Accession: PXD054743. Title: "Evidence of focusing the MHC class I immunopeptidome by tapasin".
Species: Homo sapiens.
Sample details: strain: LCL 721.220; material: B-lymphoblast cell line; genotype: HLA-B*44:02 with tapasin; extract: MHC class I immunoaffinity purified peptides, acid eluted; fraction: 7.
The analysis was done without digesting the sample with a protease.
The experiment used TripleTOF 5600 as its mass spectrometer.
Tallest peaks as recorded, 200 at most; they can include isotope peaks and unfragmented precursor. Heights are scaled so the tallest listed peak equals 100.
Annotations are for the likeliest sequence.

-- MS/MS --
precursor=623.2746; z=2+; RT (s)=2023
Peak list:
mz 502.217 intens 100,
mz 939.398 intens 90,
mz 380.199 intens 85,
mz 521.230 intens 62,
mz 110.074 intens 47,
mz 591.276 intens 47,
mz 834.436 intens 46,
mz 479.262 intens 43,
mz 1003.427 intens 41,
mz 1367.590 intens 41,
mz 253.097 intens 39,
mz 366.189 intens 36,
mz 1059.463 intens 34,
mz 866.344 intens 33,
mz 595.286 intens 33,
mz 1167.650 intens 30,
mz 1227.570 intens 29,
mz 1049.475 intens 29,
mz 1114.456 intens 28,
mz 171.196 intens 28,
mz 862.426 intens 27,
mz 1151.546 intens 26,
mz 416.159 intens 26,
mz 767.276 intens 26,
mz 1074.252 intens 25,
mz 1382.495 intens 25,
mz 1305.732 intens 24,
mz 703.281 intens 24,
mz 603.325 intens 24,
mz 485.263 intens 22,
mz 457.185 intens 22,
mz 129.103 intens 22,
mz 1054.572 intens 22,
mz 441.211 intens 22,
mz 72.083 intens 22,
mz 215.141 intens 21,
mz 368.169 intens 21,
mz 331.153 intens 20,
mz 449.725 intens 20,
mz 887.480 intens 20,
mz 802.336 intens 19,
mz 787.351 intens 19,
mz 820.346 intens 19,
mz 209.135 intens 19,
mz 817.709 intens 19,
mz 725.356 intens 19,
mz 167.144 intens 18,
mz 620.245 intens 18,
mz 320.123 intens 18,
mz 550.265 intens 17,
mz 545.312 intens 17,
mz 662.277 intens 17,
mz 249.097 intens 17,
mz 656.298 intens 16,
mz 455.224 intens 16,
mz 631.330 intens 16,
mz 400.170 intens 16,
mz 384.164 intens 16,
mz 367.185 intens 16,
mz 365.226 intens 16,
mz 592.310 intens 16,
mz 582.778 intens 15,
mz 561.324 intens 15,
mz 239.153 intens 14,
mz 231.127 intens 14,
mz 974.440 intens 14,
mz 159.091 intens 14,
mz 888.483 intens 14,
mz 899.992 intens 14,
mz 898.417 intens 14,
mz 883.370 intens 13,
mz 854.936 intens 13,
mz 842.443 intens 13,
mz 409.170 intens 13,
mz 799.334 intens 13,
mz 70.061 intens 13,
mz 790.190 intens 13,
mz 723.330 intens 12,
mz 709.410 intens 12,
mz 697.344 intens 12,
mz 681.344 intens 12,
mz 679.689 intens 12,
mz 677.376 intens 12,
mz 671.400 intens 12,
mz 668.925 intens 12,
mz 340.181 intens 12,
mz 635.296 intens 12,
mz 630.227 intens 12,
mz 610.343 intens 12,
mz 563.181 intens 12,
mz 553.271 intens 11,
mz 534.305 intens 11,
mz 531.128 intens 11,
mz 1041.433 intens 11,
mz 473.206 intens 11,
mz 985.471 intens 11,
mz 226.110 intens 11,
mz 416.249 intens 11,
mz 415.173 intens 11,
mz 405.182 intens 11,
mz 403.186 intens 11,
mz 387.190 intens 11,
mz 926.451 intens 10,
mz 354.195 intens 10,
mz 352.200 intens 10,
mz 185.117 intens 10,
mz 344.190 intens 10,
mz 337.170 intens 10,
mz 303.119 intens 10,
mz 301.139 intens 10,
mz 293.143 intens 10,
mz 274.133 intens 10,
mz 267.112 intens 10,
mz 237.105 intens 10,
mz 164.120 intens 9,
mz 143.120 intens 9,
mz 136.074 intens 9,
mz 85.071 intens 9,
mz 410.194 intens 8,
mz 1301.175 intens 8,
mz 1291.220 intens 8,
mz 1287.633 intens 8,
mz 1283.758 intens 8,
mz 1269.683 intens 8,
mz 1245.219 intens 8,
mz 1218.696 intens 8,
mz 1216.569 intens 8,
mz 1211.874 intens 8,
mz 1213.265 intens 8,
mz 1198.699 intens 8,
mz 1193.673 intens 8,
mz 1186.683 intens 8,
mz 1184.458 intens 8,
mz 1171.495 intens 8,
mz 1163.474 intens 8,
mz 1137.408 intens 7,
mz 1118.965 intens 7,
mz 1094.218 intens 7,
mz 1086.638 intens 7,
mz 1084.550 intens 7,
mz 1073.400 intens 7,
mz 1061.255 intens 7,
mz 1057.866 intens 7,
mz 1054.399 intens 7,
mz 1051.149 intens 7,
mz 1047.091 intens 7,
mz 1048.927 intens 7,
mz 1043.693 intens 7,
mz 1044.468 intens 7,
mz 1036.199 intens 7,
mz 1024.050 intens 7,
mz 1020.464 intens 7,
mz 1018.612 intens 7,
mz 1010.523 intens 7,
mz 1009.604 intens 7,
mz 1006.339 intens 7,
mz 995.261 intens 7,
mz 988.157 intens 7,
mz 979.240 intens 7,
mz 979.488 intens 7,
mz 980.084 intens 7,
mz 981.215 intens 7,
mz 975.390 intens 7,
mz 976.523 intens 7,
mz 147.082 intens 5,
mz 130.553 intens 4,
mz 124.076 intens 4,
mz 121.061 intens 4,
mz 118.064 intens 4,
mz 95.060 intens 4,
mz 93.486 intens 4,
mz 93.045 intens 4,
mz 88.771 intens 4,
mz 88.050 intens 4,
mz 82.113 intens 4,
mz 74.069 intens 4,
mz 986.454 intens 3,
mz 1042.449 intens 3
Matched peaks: 72.08 (imm V), 110.07 (imm H), 136.07 (imm Y), 159.09 (imm W), 215.14 (a2), 231.13 (b4-H2O^2), 320.12 (y2), 352.20 (a3), 380.20 (b3), 416.16 (internal-YHD), 457.19 (y3), 479.26 (b4), 502.22 (y7^2), 521.23 (b8^2), 591.28 (precursor-CH4SO^2), 620.25 (y4), 703.28 (y5-CH4SO), 767.28 (y5), 862.43 (b7-CH4SO), 866.34 (y6), 1003.43 (y7), 1041.43 (b8), 1114.46 (y8-H2O)
Sequences that fit:
- IEHVM[+15.9949]YHDW	confident
Modifications: oxidation on M5
Chemical formula: C57H76N14O16S
Monoisotopic mass: 1244.5284 Da
Precursor mass error: +5.0 ppm
Matched intensity: 27%
Bond coverage: 7 of 8
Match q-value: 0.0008
Source protein: Small ribosomal subunit protein mS34 (MRPS34, P82930)
Protein positions: 131-139
Precursor neutral mass: 1244.535 Da
Order not shown by the fragments: I1-E2